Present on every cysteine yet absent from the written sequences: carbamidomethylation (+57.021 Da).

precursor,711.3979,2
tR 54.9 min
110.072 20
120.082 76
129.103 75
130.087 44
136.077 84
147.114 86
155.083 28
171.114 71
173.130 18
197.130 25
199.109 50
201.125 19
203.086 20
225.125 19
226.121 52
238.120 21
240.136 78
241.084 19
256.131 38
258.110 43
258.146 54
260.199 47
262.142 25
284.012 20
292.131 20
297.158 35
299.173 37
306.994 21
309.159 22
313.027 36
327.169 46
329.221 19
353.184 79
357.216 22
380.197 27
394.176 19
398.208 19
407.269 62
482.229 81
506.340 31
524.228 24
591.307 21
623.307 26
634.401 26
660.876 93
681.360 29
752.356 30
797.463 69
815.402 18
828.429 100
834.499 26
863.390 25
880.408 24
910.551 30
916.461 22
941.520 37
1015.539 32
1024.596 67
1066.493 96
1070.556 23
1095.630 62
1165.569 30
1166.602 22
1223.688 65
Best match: TPGAANLYQVFIK
Conf.: 0.99
Next best: none found
Modifications: none
Elemental formula: C67H104N16O18
Theoretical neutral mass: 1420.7715 Da
Precursor mass error: +6.9 ppm
Share of listed intensity explained: 55%
Source protein: Proto-oncogene vav (VAV1, P15498)
Residues: 260-272
Species: Homo sapiens
Identified fragments:
110.072 20 (unknown)
120.082 76 (immonium F)
129.103 75 (y1-H2O)
130.087 44 (y1-NH3)
136.077 84 (immonium Y)
147.114 86 (y1)
155.083 28 (internal-PG)
171.114 71 (a2)
173.130 18 (unknown)
197.130 25 (unknown)
199.109 50 (b2)
201.125 19 (unknown)
203.086 20 (unknown)
225.125 19 (unknown)
226.121 52 (internal-PGA)
238.120 21 (b3-H2O)
240.136 78 (unknown)
241.084 19 (unknown)
256.131 38 (b3)
258.110 43 (unknown)
258.146 54 (unknown)
260.199 47 (y2)
262.142 25 (unknown)
284.012 20 (unknown)
292.131 20 (internal-YQ)
297.158 35 (internal-PGAA)
299.173 37 (a4)
306.994 21 (unknown)
309.159 22 (b4-H2O)
313.027 36 (unknown)
327.169 46 (b4)
329.221 19 (unknown)
353.184 79 (unknown)
357.216 22 (unknown)
380.197 27 (b5-H2O)
394.176 19 (unknown)
398.208 19 (b5)
407.269 62 (y3)
482.229 81 (unknown)
506.340 31 (y4)
524.228 24 (unknown)
591.307 21 (unknown)
623.307 26 (unknown)
634.401 26 (y5)
660.876 93 (y12²⁺)
681.360 29 (unknown)
752.356 30 (unknown)
797.463 69 (y6)
815.402 18 (unknown)
828.429 100 (unknown)
834.499 26 (unknown)
863.390 25 (unknown)
880.408 24 (unknown)
910.551 30 (y7)
916.461 22 (b9)
941.520 37 (unknown)
1015.539 32 (b10)
1024.596 67 (y8)
1066.493 96 (unknown)
1070.556 23 (unknown)
1095.630 62 (y9)
1165.569 30 (unknown)
1166.602 22 (unknown)
1223.688 65 (y11)

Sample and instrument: The sample originates from Homo sapiens. Acquired with HCD fragmentation.